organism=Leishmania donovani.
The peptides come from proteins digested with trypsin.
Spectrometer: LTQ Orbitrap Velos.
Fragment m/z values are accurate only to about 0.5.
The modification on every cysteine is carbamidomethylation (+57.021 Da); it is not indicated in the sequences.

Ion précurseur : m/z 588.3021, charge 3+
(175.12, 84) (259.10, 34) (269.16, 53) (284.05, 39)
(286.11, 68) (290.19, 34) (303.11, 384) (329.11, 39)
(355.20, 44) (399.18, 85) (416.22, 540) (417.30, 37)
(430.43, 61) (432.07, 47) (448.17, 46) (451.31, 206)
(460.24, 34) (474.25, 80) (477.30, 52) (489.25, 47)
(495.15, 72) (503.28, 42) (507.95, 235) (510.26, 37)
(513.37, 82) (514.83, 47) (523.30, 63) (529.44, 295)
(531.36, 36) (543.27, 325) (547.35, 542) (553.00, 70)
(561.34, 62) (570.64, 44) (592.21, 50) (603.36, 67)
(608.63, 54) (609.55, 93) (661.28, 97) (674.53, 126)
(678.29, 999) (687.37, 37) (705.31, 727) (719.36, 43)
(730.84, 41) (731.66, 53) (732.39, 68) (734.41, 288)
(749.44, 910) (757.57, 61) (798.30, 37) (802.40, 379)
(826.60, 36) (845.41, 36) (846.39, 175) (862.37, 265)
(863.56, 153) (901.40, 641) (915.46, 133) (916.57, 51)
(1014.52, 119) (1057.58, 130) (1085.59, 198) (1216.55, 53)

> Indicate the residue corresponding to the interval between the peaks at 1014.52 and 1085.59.
Peak-to-peak difference 71.07; matches alanine (A), residue mass 71.04.

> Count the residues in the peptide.
The peptide has 14 residues.

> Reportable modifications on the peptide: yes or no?
No modification to report.

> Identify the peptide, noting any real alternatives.
HFYPEQVLAMMLQR, probability 99%

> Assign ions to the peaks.
* 175.12 = y(1)
* 286.11 = y(2)-NH3
* 303.11 = y(2)
* 399.18 = y(3)-NH3
* 416.22 = y(3)
* 417.30 = y(3) isotope
* 448.17 = b(3)
* 451.31 = b(7)^2+
* 507.95 = b(8)^2+
* 543.27 = b(9)^2+
* 547.35 = y(4)
* 661.28 = y(5)-NH3
* 674.53 = b(11)^2+
* 678.29 = y(5)
* 732.39 = y(6)-NH3
* 749.44 = y(6)
* 802.40 = b(6)
* 845.41 = y(7)-NH3
* 862.37 = y(7)
* 863.56 = y(7) isotope
* 901.40 = b(7)
* 1014.52 = b(8)
* 1057.58 = a(9)
* 1085.59 = b(9)
* 1216.55 = b(10)